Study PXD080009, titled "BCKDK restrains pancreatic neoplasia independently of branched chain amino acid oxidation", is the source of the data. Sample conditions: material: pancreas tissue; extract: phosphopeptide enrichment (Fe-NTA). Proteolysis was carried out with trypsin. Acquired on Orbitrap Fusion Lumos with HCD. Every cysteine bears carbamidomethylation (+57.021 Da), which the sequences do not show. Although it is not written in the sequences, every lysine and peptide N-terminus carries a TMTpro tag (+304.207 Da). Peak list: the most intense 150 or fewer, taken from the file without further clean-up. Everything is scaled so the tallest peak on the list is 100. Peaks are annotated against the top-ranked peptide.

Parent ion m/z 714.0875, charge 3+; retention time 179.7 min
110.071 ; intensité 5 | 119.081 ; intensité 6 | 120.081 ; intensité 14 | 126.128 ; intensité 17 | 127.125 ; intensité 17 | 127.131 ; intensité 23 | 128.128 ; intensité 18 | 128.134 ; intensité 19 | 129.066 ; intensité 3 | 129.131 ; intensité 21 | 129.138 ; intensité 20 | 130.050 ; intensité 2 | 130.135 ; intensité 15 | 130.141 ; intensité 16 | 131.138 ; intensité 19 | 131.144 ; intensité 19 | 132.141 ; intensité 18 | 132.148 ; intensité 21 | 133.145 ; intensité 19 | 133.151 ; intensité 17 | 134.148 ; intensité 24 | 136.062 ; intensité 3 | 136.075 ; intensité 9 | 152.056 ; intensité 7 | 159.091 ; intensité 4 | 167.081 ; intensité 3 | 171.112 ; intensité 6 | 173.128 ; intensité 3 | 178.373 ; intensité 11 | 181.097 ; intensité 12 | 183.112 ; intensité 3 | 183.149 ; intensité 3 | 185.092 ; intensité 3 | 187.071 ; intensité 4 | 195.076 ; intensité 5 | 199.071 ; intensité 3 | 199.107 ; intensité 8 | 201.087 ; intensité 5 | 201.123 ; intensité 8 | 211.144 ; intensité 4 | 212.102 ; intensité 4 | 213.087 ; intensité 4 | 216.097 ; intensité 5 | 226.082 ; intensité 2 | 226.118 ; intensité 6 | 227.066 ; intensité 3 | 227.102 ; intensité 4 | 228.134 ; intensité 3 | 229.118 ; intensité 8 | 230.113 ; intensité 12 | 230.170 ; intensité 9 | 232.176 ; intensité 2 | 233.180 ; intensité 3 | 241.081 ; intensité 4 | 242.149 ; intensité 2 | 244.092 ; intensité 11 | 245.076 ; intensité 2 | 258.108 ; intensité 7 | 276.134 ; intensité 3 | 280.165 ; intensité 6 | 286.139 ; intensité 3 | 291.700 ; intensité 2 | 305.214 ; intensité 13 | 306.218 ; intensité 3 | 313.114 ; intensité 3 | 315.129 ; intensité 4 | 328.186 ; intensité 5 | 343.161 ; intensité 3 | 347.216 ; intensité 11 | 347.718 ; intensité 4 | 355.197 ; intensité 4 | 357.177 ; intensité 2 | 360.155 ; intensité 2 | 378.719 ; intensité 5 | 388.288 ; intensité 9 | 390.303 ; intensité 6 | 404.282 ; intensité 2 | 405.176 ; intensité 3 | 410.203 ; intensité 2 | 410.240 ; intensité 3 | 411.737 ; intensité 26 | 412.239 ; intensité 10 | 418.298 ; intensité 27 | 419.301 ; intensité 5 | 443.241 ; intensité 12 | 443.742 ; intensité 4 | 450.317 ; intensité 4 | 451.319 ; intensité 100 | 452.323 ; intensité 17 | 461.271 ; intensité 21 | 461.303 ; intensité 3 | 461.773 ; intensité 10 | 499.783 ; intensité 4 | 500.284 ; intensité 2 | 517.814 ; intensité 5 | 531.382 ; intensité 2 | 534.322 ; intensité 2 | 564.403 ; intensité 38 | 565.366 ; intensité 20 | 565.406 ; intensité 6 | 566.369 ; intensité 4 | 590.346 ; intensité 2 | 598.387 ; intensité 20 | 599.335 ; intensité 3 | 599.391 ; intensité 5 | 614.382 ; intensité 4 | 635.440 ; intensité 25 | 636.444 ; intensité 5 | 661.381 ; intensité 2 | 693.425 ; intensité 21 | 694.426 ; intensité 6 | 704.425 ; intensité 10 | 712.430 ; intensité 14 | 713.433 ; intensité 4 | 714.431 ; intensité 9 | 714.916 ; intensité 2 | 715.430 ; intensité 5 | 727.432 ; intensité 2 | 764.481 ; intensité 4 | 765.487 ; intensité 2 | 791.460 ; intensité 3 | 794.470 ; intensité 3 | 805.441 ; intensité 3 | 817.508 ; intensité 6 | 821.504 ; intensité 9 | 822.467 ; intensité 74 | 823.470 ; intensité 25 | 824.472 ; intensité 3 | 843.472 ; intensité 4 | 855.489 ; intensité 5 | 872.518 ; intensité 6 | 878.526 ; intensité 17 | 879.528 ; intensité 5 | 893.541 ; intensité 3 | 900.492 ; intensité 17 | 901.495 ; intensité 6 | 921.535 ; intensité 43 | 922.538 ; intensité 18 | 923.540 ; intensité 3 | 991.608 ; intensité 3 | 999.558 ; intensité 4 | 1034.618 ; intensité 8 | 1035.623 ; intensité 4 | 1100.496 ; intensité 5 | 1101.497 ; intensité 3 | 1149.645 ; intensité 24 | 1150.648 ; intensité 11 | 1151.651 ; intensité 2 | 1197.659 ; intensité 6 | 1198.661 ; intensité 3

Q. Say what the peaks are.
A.
ion	m/z
F immonium	120.081
tag reporter	126.128
tag reporter	127.125
tag reporter	127.131
tag reporter	128.128
tag reporter	128.134
tag reporter	129.131
tag reporter	129.138
tag reporter	130.135
tag reporter	130.141
tag reporter	131.138
tag reporter	131.144
tag reporter	132.141
tag reporter	132.148
tag reporter	133.145
tag reporter	133.151
tag reporter	134.148
int. LG	171.112
int. GE	187.071
int. EA	201.087
int. EV-CO	201.123
int. GGE-H2O	226.082
int. LGG	228.134
int. EV	229.118
int. QE-CO	230.113
int. GGE	244.092
int. QE	258.108
int. FQ	276.134
int. DLG	286.139
tag ion	305.214
tag ion isotope	306.218
int. GGEA	315.129
int. VID	328.186
int. DLGG	343.161
int. QEV	357.177
a1	390.303
int. FQE	405.176
b1	418.298
b1 isotope	419.301
y1	451.319
y1 isotope	452.323
y2	564.403
b2	565.366
y2 isotope	565.406
b2 isotope	566.369
y3	635.440
y3 isotope	636.444
b3	693.425
b3 isotope	694.426
y4	764.481
y4 isotope	765.487
a4	794.470
b4-NH3	805.441
y5	821.504
b4	822.467
b4 isotope	823.470
b4 2nd isotope	824.472
y6	878.526
y6 isotope	879.528
a5	893.541
b5	921.535
b5 isotope	922.538
b5 2nd isotope	923.540
y7	991.608
b6	1034.618
b6 isotope	1035.623
b7	1149.645
b7 isotope	1150.648
b7 2nd isotope	1151.651

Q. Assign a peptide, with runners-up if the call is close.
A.
  IFQEVIDLGGEAIK	confident, 99%